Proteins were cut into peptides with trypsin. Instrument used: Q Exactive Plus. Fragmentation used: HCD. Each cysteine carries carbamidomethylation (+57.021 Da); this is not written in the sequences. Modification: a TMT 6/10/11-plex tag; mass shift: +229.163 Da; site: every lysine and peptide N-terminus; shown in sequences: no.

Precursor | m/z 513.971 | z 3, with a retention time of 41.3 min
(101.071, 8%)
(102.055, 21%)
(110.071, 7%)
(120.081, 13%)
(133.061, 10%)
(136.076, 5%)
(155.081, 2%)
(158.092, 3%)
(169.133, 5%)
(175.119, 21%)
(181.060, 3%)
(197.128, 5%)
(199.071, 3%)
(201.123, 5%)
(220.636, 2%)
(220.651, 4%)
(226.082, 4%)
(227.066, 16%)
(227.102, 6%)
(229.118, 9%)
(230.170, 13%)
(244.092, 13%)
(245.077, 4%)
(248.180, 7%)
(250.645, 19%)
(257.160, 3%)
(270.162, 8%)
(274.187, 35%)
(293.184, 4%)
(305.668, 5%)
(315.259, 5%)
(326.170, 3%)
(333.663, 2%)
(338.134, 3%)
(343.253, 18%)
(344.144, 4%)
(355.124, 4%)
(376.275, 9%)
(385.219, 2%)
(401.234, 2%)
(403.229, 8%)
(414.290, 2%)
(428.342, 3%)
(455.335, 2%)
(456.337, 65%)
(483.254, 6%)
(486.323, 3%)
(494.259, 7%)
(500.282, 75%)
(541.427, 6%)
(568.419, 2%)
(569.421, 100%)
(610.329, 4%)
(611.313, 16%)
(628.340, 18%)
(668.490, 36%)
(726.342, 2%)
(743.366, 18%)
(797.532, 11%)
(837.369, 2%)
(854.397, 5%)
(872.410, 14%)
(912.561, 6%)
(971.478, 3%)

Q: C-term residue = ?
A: It is arginine (R).

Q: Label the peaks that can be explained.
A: 175.12 y1, 274.19 y2, 403.23 y3, 500.28 y4, 250.65 y4++, 628.34 y5, 743.37 y6, 872.41 y7, 971.48 y8, 343.25 b1, 456.34 b2, 569.42 b3, 668.49 b4, 797.53 b5, 912.56 b6, 158.09 y1-NH3, 257.16 y2-NH3, 385.22 y3-H2O, 483.25 y4-NH3, 610.33 y5-H2O, 611.31 y5-NH3, 305.67 y5-H2O++, 726.34 y6-NH3, 854.40 y7-H2O, 315.26 a1, 428.34 a2, 541.43 a3, 201.12 internal-VE-CO, 227.07 internal-ED-H2O, 227.10 internal-PE, 229.12 internal-VE, 244.09 internal-DQ, 245.08 internal-ED, 326.17 internal-PEV, 344.14 internal-VED, 101.07 immonium Q, 102.06 immonium E, 230.17 intact tag

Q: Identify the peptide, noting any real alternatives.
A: ILIVEDQPEVR
Certainty: near certain, 99%
Alternative assignments: n/a

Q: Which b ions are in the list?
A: b1, b2, b3, b4, b5 and b6.

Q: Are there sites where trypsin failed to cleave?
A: It has none.

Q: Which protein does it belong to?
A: Response regulator (DQK91_19400, A0A6P1ZAW0), residues 4 to 14.

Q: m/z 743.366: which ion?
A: The peak at m/z 743.366 is assigned to y6, which represents the last 6 residues (DQPEVR), charge 1+.